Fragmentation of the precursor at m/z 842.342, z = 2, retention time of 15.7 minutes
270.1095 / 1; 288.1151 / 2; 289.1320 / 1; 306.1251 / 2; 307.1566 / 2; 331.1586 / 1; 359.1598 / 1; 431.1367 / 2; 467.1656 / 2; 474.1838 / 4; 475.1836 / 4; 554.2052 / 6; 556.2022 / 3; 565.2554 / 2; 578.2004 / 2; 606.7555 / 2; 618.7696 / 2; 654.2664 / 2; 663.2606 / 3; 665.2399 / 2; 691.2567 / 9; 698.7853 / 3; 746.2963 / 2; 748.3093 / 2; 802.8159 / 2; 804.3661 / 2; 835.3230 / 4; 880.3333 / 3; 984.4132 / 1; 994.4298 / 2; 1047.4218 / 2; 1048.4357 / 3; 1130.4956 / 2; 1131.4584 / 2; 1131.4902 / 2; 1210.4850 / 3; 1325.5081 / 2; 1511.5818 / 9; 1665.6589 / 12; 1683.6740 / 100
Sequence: ATDADYENLHSC[+57.0215]C[+57.0215]K
How sure: 0.99
Calculated mass: 1682.6665 Da
Explained intensity: 27%
Bond coverage: 9 of 13
Protein match: Copper chaperone CopZ (SAMN05444388_101490, A0A1M5GNC7)
Location: 96-109
Observed mass: 1682.669 Da
Order not fixed by the main ion series: A1-T2, E7-N8, C12-K14
What each peak is:
270.1095 / 1 b3-H2O+; 288.1151 / 2 b3+; 289.1320 / 1 y2-H2O+; 306.1251 / 2 none; 307.1566 / 2 none; 331.1586 / 1 a4+; 359.1598 / 1 b4+; 431.1367 / 2 none; 467.1656 / 2 y3+; 474.1838 / 4 b5+; 475.1836 / 4 none; 554.2052 / 6 y4+; 556.2022 / 3 none; 565.2554 / 2 none; 578.2004 / 2 none; 606.7555 / 2 none; 618.7696 / 2 none; 654.2664 / 2 y10-H2O++; 663.2606 / 3 y10++; 665.2399 / 2 none; 691.2567 / 9 y5+; 698.7853 / 3 y11++; 746.2963 / 2 none; 748.3093 / 2 none; 802.8159 / 2 none; 804.3661 / 2 none; 835.3230 / 4 none; 880.3333 / 3 b8+; 984.4132 / 1 none; 994.4298 / 2 none; 1047.4218 / 2 y8+; 1048.4357 / 3 none; 1130.4956 / 2 b10+; 1131.4584 / 2 none; 1131.4902 / 2 b10+ isotope; 1210.4850 / 3 y9+; 1325.5081 / 2 y10+; 1511.5818 / 9 y12+; 1665.6589 / 12 none; 1683.6740 / 100 none

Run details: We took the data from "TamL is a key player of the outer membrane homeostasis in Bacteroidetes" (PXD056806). The sample comes from Flavobacterium johnsoniae. Experimental condition: medium: CYE medium. enzyme=trypsin. Measurements were performed with timsTOF Pro as the instrument.